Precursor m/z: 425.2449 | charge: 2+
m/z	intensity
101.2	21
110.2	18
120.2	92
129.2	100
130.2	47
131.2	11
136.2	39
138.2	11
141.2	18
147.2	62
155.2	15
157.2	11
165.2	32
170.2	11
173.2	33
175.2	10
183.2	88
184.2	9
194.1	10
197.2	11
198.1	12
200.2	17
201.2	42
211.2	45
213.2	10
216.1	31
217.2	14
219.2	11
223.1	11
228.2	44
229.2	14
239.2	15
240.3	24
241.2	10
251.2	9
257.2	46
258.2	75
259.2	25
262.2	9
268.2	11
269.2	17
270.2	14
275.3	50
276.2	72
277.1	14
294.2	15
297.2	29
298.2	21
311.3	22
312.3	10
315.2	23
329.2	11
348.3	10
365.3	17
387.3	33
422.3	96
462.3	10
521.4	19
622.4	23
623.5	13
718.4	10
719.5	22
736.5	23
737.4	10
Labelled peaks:
mz,ion
147.2,y(1)
275.3,y(2)
422.3,y(3)
521.4,y(4)
622.4,y(5)
736.5,y(6)
228.2,b(2)
329.2,b(3)
129.2,y(1)-H2O
257.2,y(2)-H2O
718.4,y(6)-H2O
719.5,y(6)-NH3
211.2,b(2)-NH3
311.3,b(3)-H2O
200.2,a(2)
120.2,imm(F)
737.4,y(6) 13C
Putative peptide: LNTVFQK (99%)
Formula: C39H64N10O11
Error: -0.4 ppm
Matched intensity: 40%
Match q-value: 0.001
Source protein: acetyl-CoA C-acetyltransferase (LOC726218, A0A7M7MX98)
Taxon: Apis mellifera
Residues whose order the peaks leave open: none

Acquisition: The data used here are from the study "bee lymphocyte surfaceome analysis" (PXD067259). The sample was taken from Apis mellifera. Sample details: material: hemocytes; extract: cell-surface tryptic shaving peptides. Enzymatic digestion was performed using trypsin. Instrument used: Orbitrap Exploris 240. Fragmentation used: HCD. Low-resolution MS/MS; allow 0.5 m/z on fragment masses.